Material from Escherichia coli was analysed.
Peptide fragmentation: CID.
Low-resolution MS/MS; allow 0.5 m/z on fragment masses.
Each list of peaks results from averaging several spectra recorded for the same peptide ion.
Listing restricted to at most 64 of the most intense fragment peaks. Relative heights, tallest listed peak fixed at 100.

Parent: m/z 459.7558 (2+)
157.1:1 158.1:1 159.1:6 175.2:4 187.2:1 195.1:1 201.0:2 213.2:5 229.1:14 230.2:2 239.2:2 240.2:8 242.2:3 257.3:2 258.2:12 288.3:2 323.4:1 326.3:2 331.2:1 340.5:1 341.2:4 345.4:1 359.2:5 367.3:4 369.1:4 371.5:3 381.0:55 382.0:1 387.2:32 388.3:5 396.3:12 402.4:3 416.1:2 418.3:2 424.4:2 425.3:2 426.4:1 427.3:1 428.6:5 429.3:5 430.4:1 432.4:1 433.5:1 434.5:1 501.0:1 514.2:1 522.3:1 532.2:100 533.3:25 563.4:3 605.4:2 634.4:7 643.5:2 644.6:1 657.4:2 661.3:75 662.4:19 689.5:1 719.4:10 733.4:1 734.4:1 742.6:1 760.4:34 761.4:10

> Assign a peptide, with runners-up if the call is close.
- SAVEPFIR	very high

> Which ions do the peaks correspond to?
b2 159.1, y1 175.2, b3-H2O 240.2, b3 258.2, y2 288.3, a4 359.2, b4-H2O 369.1, y6++ 381.0, b4 387.2, b4 isotope 388.3, y3-NH3 418.3, y4 532.2, y4 isotope 533.3, y5 661.3, y5 isotope 662.4, y6 760.4, y6 isotope 761.4